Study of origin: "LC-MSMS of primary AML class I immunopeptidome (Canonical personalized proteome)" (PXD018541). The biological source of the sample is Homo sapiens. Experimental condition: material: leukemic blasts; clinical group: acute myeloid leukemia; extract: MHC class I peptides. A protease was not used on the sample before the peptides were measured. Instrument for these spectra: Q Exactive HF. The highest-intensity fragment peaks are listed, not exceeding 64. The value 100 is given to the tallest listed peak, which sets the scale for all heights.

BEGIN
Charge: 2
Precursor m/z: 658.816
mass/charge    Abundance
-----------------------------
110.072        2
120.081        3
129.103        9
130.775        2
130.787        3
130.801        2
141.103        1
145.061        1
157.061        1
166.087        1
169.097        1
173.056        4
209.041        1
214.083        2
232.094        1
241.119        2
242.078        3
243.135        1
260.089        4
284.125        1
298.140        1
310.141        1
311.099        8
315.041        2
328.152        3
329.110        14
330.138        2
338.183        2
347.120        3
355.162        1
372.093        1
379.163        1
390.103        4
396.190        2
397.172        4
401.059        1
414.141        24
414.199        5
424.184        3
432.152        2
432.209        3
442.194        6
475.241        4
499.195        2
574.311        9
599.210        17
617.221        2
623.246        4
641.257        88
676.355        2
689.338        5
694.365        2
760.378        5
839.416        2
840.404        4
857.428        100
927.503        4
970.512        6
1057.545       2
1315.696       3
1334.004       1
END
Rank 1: DGSSLPADVHRY
Match confidence: high
Modified residues: none | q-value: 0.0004 | Source protein: Lipid scramblase CLPTM1L (CLPTM1L, Q96KA5) | Location: 186-197 | Residues the ladder does not order: D1-G2, R11-Y12
Interpreted peaks: 110.072 = H immonium | 141.103 = internal-PA-CO | 145.061 = a2 | 169.097 = internal-PA | 173.056 = b2 | 232.094 = a3 | 242.078 = b3-H2O | 260.089 = b3 | 284.125 = internal-PAD | 329.110 = b4-H2O | 338.183 = y2 | 347.120 = b4 | 442.194 = b5-H2O | 475.241 = y3 | 574.311 = y4 | 676.355 = internal-PADVHR | 689.338 = y5 | 760.378 = y6 | 839.416 = y7-H2O | 840.404 = y7-NH3 | 857.428 = y7 | 970.512 = y8 | 1057.545 = y9